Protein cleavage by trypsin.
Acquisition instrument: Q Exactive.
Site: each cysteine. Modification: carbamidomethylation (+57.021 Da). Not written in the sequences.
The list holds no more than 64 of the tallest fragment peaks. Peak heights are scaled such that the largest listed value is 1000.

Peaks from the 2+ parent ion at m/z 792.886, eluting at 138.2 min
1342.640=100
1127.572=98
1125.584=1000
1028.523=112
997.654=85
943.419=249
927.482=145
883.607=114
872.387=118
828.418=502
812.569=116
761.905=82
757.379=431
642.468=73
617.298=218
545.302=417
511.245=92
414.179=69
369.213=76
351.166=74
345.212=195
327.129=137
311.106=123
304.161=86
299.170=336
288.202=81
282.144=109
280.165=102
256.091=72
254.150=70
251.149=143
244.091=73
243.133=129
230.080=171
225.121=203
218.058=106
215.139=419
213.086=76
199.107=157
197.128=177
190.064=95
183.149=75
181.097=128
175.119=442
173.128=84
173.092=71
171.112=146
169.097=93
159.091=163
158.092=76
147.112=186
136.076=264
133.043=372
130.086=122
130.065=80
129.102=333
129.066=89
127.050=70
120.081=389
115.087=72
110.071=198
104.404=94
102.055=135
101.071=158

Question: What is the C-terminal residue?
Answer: That is arginine (R).

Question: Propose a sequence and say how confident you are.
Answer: EIGCPTVAPDLGAER (confidence 0.99)

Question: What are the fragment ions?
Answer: y11 (1125.58), y8 (828.42), y1 (175.12), y7 (757.38), a2 (215.14), y5 (545.30), immonium C(cam) (133.04), b2-18 (225.12), y9 (927.48), a1 (102.06), b2 (243.13), y10 (1028.52), b3-18 (282.14), y13 (1342.64), y2 (304.16), int(PTVA) (369.21), y1-17 (158.09)

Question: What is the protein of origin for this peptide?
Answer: 3-dehydroquinate synthase (aroB, Q7WR84), residues 298 to 312.

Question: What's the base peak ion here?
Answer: The signal at m/z 1125.584 corresponds to y11, namely the last 11 residues (PTVAPDLGAER), charge 1+.